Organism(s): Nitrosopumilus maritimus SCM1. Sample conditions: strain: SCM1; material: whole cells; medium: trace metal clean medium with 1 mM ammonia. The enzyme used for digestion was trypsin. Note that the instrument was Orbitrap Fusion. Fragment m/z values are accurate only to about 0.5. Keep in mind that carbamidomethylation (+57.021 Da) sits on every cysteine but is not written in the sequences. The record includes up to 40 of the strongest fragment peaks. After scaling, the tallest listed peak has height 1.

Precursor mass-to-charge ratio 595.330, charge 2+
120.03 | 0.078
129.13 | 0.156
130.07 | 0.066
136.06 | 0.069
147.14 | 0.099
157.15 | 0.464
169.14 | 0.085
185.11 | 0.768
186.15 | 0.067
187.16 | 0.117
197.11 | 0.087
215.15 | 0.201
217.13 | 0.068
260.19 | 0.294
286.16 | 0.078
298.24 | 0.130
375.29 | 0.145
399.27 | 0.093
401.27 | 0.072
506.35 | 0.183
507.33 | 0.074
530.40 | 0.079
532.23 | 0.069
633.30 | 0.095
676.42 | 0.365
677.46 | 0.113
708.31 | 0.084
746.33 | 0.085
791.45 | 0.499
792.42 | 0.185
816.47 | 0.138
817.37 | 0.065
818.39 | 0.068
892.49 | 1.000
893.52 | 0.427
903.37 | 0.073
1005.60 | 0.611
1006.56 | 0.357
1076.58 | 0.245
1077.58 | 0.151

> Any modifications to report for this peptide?
Modifications to report: none.

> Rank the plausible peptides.
LALTDGIMDIK
Reliability: 99%

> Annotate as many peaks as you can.
y8 = 892.49, b2 = 185.11, y9 = 1005.60, y7 = 791.45, a2 = 157.15, y8 isotope = 893.52, y6 = 676.42, y9 isotope = 1006.56, y2 = 260.19, y10 = 1076.58, y7 isotope = 792.42, y4 = 506.35, y1-H2O = 129.13, y10 isotope = 1077.58, y3 = 375.29, b3 = 298.24, y6 isotope = 677.46, y1 = 147.14, b4 = 399.27, y4 isotope = 507.33

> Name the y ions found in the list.
y1, y2, y3, y4, y6, y7, y8, y9 and y10.

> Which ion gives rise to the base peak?
The peak at m/z 892.49 is assigned to y8, which represents the last 8 residues (TDGIMDIK), charge 1+.

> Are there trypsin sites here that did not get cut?
No, none.